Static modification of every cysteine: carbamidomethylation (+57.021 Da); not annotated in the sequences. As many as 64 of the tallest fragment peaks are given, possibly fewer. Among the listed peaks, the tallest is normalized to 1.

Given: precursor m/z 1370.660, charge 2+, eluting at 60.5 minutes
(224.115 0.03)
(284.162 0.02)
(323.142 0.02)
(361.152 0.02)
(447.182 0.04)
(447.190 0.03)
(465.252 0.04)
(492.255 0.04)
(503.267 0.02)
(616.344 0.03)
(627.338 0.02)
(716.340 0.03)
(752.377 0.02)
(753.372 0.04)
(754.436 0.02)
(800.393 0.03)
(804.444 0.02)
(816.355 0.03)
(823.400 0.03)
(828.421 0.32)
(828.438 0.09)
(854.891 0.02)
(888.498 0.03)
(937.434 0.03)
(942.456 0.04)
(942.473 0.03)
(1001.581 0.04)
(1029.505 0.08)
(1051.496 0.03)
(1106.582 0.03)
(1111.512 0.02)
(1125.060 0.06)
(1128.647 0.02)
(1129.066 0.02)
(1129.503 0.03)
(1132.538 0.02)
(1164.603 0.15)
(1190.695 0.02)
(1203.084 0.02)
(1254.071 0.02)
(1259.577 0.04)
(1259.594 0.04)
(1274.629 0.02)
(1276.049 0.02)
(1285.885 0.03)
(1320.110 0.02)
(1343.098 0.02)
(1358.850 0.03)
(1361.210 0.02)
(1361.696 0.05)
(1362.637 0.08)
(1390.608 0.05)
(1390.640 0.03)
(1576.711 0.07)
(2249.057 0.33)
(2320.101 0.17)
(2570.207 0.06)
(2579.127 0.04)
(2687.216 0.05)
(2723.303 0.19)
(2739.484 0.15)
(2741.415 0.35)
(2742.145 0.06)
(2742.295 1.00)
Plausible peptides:
- GLSYAPYADLIWMETSNPDLEQAR: 99%
Monoisotopic mass: 2739.2850 Da
Backbone bonds with an ion: 13 of 23
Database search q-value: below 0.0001
Measured neutral mass: 2739.305 Da
Order not shown by the fragments: G1-L2, S3-Y4, P6-A8, D9-L10, E14-T15, P18-D19, E21-R24
Fragment matches:
(224.115 0.03) <none>
(284.162 0.02) <none>
(323.142 0.02) <none>
(361.152 0.02) <none>
(447.182 0.04) <none>
(447.190 0.03) <int PYAD>
(465.252 0.04) <none>
(492.255 0.04) <b(5)>
(503.267 0.02) <y(4)>
(616.344 0.03) <y(5)>
(627.338 0.02) <none>
(716.340 0.03) <none>
(752.377 0.02) <none>
(753.372 0.04) <none>
(754.436 0.02) <none>
(800.393 0.03) <none>
(804.444 0.02) <none>
(816.355 0.03) <none>
(823.400 0.03) <b(8)>
(828.421 0.32) <y(7)>
(828.438 0.09) <none>
(854.891 0.02) <none>
(888.498 0.03) <none>
(937.434 0.03) <none>
(942.456 0.04) <y(8)>
(942.473 0.03) <none>
(1001.581 0.04) <none>
(1029.505 0.08) <y(9)>
(1051.496 0.03) <b(10)>
(1106.582 0.03) <none>
(1111.512 0.02) <none>
(1125.060 0.06) <none>
(1128.647 0.02) <none>
(1129.066 0.02) <none>
(1129.503 0.03) <none>
(1132.538 0.02) <none>
(1164.603 0.15) <b(11)>
(1190.695 0.02) <none>
(1203.084 0.02) <none>
(1254.071 0.02) <none>
(1259.577 0.04) <none>
(1259.594 0.04) <y(11)>
(1274.629 0.02) <none>
(1276.049 0.02) <none>
(1285.885 0.03) <none>
(1320.110 0.02) <none>
(1343.098 0.02) <none>
(1358.850 0.03) <none>
(1361.210 0.02) <none>
(1361.696 0.05) <none>
(1362.637 0.08) <none>
(1390.608 0.05) <none>
(1390.640 0.03) <y(12)>
(1576.711 0.07) <y(13)>
(2249.057 0.33) <y(19)>
(2320.101 0.17) <y(20)>
(2570.207 0.06) <y(22)>
(2579.127 0.04) <none>
(2687.216 0.05) <none>
(2723.303 0.19) <none>
(2739.484 0.15) <none>
(2741.415 0.35) <none>
(2742.145 0.06) <none>
(2742.295 1.00) <none>

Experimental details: Derived from Chryseobacterium nematophagum. Sample conditions: material: culture supernatant (secreted proteins); time: overnight culture; extract: TCA precipitation. Cleaved with trypsin. The mass spectrometer was timsTOF HT.